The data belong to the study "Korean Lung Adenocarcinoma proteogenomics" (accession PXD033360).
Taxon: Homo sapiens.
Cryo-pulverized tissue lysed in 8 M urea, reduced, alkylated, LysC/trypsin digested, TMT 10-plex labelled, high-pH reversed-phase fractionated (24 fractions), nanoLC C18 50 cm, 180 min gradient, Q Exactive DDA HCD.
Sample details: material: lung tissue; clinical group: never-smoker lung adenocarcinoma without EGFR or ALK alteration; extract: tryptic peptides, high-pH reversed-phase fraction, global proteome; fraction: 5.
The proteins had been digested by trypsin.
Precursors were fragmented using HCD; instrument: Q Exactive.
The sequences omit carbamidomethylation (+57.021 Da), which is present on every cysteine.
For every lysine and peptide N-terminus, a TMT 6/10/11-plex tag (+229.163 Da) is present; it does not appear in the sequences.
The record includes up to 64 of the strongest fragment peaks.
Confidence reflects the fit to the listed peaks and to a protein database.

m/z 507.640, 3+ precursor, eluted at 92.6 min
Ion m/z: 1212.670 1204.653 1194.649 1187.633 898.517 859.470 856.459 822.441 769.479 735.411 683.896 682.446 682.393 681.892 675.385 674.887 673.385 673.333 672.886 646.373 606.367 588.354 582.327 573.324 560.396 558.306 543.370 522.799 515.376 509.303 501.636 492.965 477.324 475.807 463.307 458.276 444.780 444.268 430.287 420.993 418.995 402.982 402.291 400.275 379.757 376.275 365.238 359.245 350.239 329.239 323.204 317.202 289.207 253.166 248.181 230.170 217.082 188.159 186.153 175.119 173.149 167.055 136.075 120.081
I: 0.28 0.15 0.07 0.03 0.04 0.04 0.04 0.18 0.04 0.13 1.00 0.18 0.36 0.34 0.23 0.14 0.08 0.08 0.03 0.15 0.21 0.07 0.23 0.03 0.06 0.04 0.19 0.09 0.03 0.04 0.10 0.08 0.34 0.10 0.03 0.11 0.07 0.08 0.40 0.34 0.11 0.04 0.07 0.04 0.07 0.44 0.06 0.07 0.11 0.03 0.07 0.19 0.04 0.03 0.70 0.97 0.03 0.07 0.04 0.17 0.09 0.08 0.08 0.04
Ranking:
1. SLLRSEETK	0.99
Elemental formula: C60[13C]8H119N15[15N]2O21 | Cleavages seen: 8 of 8 | Precursor neutral mass: 1519.898 Da | Cleavage: one end was not made by the enzyme
Fragment ions:
230.170 cleaved tag
289.207 a1
317.202 b1
350.239 b4 2+
376.275 y1
402.291 a2
430.287 b2
458.276 b6 2+
477.324 y2
501.636 p-H2O 3+
515.376 a3
522.799 b7 2+
543.370 b3
573.324 b8 2+
588.354 y3-H2O
606.367 y3
682.446 b4-NH3
735.411 y4
769.479 b5-NH3
822.441 y5
898.517 b6-NH3